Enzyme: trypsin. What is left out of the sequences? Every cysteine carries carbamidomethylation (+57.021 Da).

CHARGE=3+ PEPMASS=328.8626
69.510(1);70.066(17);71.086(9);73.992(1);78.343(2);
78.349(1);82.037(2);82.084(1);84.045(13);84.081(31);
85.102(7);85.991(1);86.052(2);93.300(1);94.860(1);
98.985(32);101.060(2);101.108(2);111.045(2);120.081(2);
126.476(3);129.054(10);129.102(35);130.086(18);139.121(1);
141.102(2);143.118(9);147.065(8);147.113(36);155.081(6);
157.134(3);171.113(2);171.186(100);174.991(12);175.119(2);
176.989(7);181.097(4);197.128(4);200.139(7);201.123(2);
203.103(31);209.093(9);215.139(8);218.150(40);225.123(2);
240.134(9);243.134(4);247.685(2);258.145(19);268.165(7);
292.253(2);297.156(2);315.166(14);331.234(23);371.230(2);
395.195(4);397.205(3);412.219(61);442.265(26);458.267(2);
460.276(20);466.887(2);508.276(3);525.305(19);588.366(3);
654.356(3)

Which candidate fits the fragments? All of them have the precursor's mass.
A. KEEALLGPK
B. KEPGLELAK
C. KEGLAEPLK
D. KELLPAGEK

Choice B (KEPGLELAK). Matching b and y ions: 2 for A, 7 for B, 3 for C and 3 for D.

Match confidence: 99%
Identified fragments: 70.066 is imm. P; 84.045 is imm. E-H2O; 84.081 is imm. K-NH3; 101.108 is a1; 129.102 is y1-H2O; 130.086 is y1-NH3; 143.118 is GL-CO internal; 147.113 is y1; 155.081 is PG internal; 171.113 is GL internal; 200.139 is y2-H2O; 201.123 is y2-NH3; 215.139 is LE-CO internal; 218.150 is y2; 225.123 is LE-H2O internal; 240.134 is b2-H2O; 243.134 is LE internal; 258.145 is b2; 268.165 is PGL internal; 331.234 is y3; 395.195 is b4-NH3; 397.205 is EPGL internal; 412.219 is b4; 442.265 is y4-H2O; 460.276 is y4; 508.276 is b5-NH3; 525.305 is b5